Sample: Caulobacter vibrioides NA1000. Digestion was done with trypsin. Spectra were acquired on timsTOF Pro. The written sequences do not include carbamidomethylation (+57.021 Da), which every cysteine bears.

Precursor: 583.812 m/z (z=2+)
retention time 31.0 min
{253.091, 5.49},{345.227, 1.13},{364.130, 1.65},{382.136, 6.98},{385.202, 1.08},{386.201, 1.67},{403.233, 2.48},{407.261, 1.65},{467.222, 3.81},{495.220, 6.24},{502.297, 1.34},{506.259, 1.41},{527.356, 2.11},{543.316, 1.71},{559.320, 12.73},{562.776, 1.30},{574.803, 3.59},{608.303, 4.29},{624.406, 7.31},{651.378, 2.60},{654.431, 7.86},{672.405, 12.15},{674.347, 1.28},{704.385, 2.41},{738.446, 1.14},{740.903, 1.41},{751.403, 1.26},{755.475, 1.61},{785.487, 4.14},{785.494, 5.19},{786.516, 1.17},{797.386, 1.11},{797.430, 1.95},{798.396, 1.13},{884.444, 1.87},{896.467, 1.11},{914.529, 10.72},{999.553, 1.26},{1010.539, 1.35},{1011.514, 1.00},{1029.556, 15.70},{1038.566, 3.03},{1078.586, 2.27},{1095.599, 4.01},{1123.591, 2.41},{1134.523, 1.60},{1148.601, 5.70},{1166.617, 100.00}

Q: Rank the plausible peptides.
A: HDEIIGVIDR
Confidence: near certain

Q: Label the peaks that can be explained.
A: 403.233 [y3] | 502.297 [y4] | 559.320 [y5] | 672.405 [y6] | 785.487 [y7] | 914.529 [y8] | 1029.556 [y9] | 253.091 [b2] | 382.136 [b3] | 495.220 [b4] | 608.303 [b5] | 386.201 [y3-NH3] | 467.222 [a4] | 574.803 [prec-H2O 2+] | 1166.617 [prec]

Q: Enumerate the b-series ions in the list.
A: b2, b3, b4 and b5.

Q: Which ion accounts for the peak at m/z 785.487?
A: That peak, m/z 785.487, is y7: the last 7 residues (IIGVIDR), charge 1+.

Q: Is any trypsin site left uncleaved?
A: No missed sites.